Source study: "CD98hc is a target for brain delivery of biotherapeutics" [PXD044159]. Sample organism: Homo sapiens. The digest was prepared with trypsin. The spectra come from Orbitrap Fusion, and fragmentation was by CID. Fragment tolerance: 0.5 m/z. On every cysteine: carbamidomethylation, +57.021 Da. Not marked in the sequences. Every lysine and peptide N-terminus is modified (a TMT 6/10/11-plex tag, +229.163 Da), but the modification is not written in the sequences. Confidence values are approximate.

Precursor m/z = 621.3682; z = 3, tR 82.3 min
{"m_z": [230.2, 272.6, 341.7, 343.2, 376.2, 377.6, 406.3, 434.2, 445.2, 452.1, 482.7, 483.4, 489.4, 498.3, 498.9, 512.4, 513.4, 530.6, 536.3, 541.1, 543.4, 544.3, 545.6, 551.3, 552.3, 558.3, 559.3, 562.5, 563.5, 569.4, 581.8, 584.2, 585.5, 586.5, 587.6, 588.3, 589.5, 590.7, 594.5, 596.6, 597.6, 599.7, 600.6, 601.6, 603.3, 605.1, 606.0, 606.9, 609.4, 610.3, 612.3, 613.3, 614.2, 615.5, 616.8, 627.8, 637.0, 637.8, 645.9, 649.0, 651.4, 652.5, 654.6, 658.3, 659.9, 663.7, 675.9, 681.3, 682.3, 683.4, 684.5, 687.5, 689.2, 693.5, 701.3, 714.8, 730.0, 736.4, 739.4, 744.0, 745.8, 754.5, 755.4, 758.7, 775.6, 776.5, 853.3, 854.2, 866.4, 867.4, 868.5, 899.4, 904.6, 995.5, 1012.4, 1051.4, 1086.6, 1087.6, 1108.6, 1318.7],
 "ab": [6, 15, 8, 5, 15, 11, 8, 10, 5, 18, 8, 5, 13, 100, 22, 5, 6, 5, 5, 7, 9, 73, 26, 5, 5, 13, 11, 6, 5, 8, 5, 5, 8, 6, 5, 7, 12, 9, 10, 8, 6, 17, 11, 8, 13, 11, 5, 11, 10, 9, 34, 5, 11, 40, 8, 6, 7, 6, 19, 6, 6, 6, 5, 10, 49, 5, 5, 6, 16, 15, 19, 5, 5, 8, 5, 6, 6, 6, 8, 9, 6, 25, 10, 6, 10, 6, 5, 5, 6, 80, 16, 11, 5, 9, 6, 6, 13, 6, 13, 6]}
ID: GPQGLGQPSGPLPAK (0.99)
PTMs: only the fixed ones
Mass error: +0.0 ppm
Bonds covered: 11 of 14
Protein match: Protein bassoon (BSN, Q9UPA5)
Location: 557-571
Protein's organism: Homo sapiens
Residues whose order the peaks leave open: G1-Q3, P13-A14
Assignments: y3^2 at 272.6, y1 at 376.2, y6^2 at 406.3, b7^2 at 434.2, b8^2 at 482.7, y8-H2O^2 at 489.4, y8^2 at 498.3, b3 at 512.4, y3 at 544.3, b4-H2O at 551.3, b4-NH3 at 552.3, y9^2 at 562.5, b4 at 569.4, b11-H2O^2 at 594.5, b11^2 at 603.3, precursor-H2O^3 at 615.5, b12^2 at 659.9, y12^2 at 675.9, b5 at 682.3, y5-H2O at 736.4, b6 at 739.4, b14^2 at 744.0, y5 at 754.5, y5 isotope at 755.4, b7 at 867.4, b7 isotope at 868.5, y8 at 995.5, b10 at 1108.6, b12 at 1318.7